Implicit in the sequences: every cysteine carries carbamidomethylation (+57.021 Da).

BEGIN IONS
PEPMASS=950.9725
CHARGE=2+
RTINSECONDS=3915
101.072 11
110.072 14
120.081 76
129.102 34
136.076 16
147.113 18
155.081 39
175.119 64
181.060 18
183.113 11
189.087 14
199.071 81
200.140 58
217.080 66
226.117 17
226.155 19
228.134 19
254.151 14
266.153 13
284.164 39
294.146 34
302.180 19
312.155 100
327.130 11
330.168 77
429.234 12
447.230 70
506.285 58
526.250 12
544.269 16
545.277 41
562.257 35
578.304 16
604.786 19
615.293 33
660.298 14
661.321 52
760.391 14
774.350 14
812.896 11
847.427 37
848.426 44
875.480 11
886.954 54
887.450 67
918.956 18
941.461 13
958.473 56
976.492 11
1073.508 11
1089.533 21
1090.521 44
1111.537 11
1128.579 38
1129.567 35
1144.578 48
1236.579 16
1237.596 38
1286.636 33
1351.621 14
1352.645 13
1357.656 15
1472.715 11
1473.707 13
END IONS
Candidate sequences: {"[Acetyl]-SSIVDASAGIALNDNFHK": 0.85}
Modifications: acetylation on the N-terminus
Molecular formula: C82H129N23O29
Theoretical neutral mass: 1899.9327 Da
Precursor error: -1.2 ppm
Matched intensity: 48%
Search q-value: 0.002
Source protein: Glyceraldehyde-3-phosphate dehydrogenase (GapC2, Q9M7R3)
Ion assignments: [(110.072, "imm(H)"), (120.081, "imm(F)"), (129.102, "y(1)-H2O"), (147.113, "y(1)"), (189.087, "a(2)"), (199.071, "b(2)-H2O"), (200.140, "internal LN-CO"), (217.080, "b(2)"), (228.134, "internal LN"), (312.155, "b(3)-H2O"), (330.168, "b(3)"), (429.234, "b(4)"), (526.250, "b(5)-H2O"), (544.269, "b(5)"), (545.277, "y(4)"), (615.293, "b(6)"), (660.298, "y(5)"), (774.350, "y(6)"), (887.450, "y(7)"), (941.461, "y(8)-NH3"), (958.473, "y(8)"), (1111.537, "y(10)-NH3"), (1128.579, "y(10)"), (1286.636, "y(12)"), (1472.715, "y(14)"), (1473.707, "y(14) iso1")]

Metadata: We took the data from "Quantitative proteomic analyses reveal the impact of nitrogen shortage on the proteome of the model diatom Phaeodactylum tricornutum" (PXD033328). Source organism: Phaeodactylum tricornutum. Recorded for this sample: strain: Pt1 CCMP2561; material: cells; time: 7 days. The protein sample was treated with trypsin for digestion. Note that the data were acquired on Q Exactive HF with HCD fragmentation.